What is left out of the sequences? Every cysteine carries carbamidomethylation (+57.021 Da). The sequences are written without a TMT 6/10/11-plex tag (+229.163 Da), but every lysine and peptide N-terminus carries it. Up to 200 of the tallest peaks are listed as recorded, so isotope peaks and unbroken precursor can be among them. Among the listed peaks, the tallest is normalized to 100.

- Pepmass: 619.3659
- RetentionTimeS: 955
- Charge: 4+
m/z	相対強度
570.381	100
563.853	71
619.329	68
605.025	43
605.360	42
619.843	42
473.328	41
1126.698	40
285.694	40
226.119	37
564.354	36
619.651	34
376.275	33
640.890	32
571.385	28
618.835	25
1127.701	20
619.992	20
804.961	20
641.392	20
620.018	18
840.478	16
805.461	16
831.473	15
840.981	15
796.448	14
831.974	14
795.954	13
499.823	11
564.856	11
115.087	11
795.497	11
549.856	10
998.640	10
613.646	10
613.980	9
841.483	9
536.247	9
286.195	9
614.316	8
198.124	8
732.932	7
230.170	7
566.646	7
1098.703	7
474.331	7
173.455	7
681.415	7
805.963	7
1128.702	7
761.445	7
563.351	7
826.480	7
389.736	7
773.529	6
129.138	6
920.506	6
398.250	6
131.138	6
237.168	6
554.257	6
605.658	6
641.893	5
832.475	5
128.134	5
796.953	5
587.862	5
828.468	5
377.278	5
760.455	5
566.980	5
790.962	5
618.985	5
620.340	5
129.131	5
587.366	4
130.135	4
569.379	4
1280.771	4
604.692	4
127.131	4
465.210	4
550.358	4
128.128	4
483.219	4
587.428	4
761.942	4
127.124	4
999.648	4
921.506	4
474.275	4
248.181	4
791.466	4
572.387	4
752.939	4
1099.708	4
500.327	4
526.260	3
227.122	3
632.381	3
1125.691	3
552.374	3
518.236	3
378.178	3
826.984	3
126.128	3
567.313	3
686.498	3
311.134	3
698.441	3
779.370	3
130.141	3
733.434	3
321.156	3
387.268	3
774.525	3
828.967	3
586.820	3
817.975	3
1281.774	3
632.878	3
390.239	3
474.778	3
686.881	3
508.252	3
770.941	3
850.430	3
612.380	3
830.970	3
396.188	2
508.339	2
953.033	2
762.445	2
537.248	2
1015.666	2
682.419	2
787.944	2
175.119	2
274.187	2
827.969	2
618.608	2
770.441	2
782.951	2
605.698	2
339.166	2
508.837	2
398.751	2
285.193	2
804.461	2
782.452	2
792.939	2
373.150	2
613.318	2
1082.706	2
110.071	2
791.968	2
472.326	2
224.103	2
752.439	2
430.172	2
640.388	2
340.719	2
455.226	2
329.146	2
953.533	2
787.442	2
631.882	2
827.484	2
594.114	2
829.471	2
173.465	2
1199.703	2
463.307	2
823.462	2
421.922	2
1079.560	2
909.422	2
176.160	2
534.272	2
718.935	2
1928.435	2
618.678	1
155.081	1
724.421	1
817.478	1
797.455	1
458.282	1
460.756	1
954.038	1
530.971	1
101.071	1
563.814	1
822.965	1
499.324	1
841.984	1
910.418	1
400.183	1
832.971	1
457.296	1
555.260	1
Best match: KVSPQQPGPSGSAPQPPK - 0.99
PTMs: only the fixed ones
Theoretical neutral mass: 2473.4261 Da
Share of listed intensity explained: 61%
Bonds covered: 15 of 17
Neutral mass: 2473.434 Da
Cleavage: one end was not made by the enzyme
Labelled peaks:
101.071,immonium Q
126.128,tag reporter
127.124,tag reporter
127.131,tag reporter
128.128,tag reporter
128.134,tag reporter
129.131,tag reporter
129.138,tag reporter
130.135,tag reporter
130.141,tag reporter
131.138,tag reporter
155.081,internal PG
198.124,internal PQ-CO
226.119,internal PQ
227.122,internal PQ M+1
230.170,cleaved tag
237.168,y2++
285.694,y3++
286.195,y3++ M+1
329.146,internal PSGS
339.166,internal PGPS
376.275,y1
377.278,y1 M+1
387.268,b3++
389.736,y5-NH3++
390.239,y5-NH3++ M+1
396.188,internal PGPSG
398.250,y5++
398.751,y5++ M+1
400.183,internal PSGSA
473.328,y2
474.331,y2 M+1
483.219,internal PGPSGS
499.823,b5++
500.327,b5++ M+1
508.252,internal PQQPG
552.374,y3-H2O
563.853,b6++
564.354,b6++ M+1
564.856,b6++ M+2
570.381,y3
571.385,y3 M+1
572.387,y3 M+2
587.428,b1
612.380,b7++
631.882,b8-H2O++
632.381,b8-NH3++
632.878,b8-NH3++ M+1
640.890,b8++
641.392,b8++ M+1
641.893,b8++ M+2
681.415,y4-NH3
682.419,y4-NH3 M+1
686.498,b2
698.441,y4
724.421,b10-NH3++
732.932,b10++
733.434,b10++ M+1
752.439,b11-H2O++
761.445,b11++
761.942,b11++ M+1
762.445,b11++ M+2
773.529,b3
774.525,b3 M+1
795.497,y5
795.954,b12-H2O++
796.448,b12-NH3++
796.953,b12-NH3++ M+1
797.455,b12-NH3++ M+2
804.961,b12++
805.461,b12++ M+1
805.963,b12++ M+2
831.473,b13-H2O++
831.974,b13-H2O++ M+1
832.475,b13-H2O++ M+2
832.971,b13-H2O++ M+3
840.478,b13++
840.981,b13++ M+1
841.483,b13++ M+2
841.984,b13++ M+3
953.033,b15++
953.533,b15++ M+1
954.038,b15++ M+2
998.640,b5
999.648,b5 M+1
1098.703,a6
1099.708,a6 M+1
1126.698,b6
1127.701,b6 M+1
1128.702,b6 M+2
1280.771,b8
1281.774,b8 M+1

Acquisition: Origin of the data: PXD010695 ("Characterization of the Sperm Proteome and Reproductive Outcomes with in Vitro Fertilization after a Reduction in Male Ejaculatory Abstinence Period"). The material is from Homo sapiens. Sample conditions: material: sperm from semen; clinical group: normal. The proteins underwent trypsin digestion. MS2 spectra: HCD, acquired on Orbitrap Fusion.